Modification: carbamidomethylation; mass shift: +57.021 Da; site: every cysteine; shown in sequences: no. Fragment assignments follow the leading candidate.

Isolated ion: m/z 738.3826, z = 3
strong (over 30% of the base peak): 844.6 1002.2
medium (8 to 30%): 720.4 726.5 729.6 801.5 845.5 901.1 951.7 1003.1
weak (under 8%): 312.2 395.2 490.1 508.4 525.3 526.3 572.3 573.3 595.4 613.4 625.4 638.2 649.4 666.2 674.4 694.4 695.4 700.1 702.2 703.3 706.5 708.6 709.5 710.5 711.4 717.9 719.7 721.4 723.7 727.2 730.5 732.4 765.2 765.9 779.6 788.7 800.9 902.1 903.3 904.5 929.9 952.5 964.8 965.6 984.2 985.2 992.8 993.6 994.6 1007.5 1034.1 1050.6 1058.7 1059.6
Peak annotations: 312.2 (b3) | 525.3 (y4) | 526.3 (b5) | 613.4 (b6) | 800.9 (y13++) | 844.6 (y14++) | 901.1 (y15++) | 951.7 (y16++) | 1002.2 (y17++) | 1034.1 (b18++)
Peptide: PITTLSANPEMYQELLQHK
How sure: near certain
Modifications: none | Molecular formula: C98H157N25O31S | Calculated mass: 2212.1198 Da | Precursor mass error: +2.8 ppm | Bonds covered: 7 of 18 | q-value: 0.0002 | Neutral mass: 2212.126 Da | Residues whose order the peaks leave open: P1-I2, A7-L15, L16-H18

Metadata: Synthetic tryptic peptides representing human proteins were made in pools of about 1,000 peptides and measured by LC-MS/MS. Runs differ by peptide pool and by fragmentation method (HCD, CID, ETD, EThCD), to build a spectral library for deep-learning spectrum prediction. The mass spectrometer used was Orbitrap Fusion ETD, with CID as the fragmentation method. Fragments were measured at unit resolution, so match them within 0.5 m/z. These are synthetic peptides, not a digest.